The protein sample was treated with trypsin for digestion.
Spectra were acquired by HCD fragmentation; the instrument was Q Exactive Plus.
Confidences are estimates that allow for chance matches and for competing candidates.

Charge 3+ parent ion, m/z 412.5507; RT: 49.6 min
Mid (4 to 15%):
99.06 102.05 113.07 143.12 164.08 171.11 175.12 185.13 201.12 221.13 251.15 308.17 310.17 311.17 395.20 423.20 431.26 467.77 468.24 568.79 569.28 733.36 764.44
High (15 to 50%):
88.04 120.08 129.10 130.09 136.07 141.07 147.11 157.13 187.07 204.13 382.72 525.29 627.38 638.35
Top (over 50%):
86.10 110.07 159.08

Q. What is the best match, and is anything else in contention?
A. DADGLHPVNLGK (confidence 99%)

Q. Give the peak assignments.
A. imm(L/I) 86.10, a1 88.04, imm(H) 110.07, y1-H2O 129.10, y1-NH3 130.09, internal GL-CO 143.12, y1 147.11, a2 159.08, internal GL 171.11, b2 187.07, y2 204.13, internal LH 251.15, internal GLH 308.17, internal PVN 311.17, y7^2 382.72, internal DGLH 423.20, y4 431.26, y9^2 467.77, y10^2 525.29, y6 627.38, y7 764.44